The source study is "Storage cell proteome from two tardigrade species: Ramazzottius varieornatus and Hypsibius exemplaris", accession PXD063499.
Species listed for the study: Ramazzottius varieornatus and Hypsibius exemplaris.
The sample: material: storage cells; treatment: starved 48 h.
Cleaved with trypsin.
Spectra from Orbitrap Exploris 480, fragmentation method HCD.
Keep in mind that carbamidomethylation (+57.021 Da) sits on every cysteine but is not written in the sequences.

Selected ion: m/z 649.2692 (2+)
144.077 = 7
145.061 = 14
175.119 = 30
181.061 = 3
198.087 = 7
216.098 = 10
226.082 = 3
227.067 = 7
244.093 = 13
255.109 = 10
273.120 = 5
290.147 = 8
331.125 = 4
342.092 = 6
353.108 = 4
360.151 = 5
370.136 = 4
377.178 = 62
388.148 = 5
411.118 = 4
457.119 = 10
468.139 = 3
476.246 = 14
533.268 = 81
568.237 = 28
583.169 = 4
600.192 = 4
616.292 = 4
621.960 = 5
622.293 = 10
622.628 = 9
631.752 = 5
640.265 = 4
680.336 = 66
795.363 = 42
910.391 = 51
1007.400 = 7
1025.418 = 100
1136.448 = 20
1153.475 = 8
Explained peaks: 175.119: y1, 290.147: y2, 377.178: y3, 476.246: y4, 533.268: y5, 680.336: y6, 795.363: y7, 910.391: y8, 1025.418: y9, 1153.475: y10, 145.061: b2, 273.120: b3, 388.148: b4, 360.151: y3-NH3, 1007.400: y9-H2O, 1136.448: y10-NH3, 568.237: y10-H2O²⁺, 255.109: b3-H2O, 370.136: b4-H2O, 600.192: b6-H2O, 640.265: precursor-H2O²⁺, 198.087: int. SQ-H2O, 216.098: int. SQ, 244.093: int. QD, 331.125: int. SQD
Potential peptides: {"GSQDDDFGVSDR": "99%"}
Modified residues: none
Theoretical neutral mass: 1296.5218 Da
Error: +1.5 ppm
Intensity explained: 87%
Backbone bonds with an ion: 10 of 11
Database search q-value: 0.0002
Neutral mass: 1296.524 Da
Residues the ladder does not order: G1-S2